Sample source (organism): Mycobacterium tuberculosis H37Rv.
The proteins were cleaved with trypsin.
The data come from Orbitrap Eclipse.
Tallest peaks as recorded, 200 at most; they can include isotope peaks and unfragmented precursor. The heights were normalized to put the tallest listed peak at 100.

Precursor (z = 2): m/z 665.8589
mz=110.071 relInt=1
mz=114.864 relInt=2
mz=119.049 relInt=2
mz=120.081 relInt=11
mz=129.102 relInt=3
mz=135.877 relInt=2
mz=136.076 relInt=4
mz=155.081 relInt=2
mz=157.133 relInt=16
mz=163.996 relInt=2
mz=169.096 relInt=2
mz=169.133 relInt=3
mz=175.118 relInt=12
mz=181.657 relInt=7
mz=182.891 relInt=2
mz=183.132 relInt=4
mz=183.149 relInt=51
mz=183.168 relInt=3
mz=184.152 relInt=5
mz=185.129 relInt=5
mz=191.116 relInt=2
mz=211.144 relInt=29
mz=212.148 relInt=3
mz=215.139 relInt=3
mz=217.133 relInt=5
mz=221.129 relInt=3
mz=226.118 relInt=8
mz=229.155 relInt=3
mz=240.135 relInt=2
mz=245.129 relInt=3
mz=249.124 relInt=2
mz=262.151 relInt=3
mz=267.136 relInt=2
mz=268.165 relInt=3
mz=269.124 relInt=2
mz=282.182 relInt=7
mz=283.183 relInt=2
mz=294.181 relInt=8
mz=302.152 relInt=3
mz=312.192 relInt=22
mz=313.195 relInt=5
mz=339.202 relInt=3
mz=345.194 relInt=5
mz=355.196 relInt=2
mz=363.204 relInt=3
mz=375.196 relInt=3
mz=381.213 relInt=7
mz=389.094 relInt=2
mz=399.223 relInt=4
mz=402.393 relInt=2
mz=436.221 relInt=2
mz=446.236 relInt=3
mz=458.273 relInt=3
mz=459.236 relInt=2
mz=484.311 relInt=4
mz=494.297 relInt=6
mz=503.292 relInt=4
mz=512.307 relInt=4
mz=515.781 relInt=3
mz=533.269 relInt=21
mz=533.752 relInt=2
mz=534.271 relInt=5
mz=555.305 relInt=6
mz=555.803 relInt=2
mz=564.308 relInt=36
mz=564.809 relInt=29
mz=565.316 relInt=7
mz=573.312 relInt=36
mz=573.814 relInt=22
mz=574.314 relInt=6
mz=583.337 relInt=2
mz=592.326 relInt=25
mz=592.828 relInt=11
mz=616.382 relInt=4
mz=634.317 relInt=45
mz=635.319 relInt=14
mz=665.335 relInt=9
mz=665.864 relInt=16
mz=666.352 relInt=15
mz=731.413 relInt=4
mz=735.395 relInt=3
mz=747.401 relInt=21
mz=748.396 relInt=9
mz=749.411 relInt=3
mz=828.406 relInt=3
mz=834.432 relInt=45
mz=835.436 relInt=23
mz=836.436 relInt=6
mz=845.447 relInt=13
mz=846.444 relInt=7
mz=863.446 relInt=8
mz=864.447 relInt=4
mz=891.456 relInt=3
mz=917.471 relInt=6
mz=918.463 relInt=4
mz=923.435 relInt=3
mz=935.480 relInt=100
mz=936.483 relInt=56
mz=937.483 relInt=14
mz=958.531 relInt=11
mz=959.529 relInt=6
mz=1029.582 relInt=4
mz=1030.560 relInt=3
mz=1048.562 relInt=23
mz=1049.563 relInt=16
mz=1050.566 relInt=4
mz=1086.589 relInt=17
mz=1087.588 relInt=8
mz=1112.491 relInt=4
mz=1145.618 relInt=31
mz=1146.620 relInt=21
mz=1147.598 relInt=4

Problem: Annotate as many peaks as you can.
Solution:
y1 +R	175.118
y2 +S	262.151
y4 +QL	503.292
y5 +L	616.382
y6 +D	731.413
y7 +N	845.447
y8 +I	958.531
y9 +A	1029.582
y10 +G	1086.589
y11^2 +P	592.326
b2 +FP	245.129
b3 +G	302.152
a2	217.133
p^2	665.864
imm(F)	120.081
y11^2 13C	592.828
y7 13C	846.444
y8 13C	959.529
y10 13C	1087.588

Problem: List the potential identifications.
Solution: FPGAINDLQLSR
Certainty: very high, 99%
Another precursor seems to contribute: ALPLTSLTSAAER, charge 2, m/z 665.37; its peaks: b2 185.129, b3 282.182, y3 375.196, y4 446.236, y5 533.269, y6 634.317, y7 747.401, y8 834.432, y9 935.480, y10 1048.562, y11 1145.618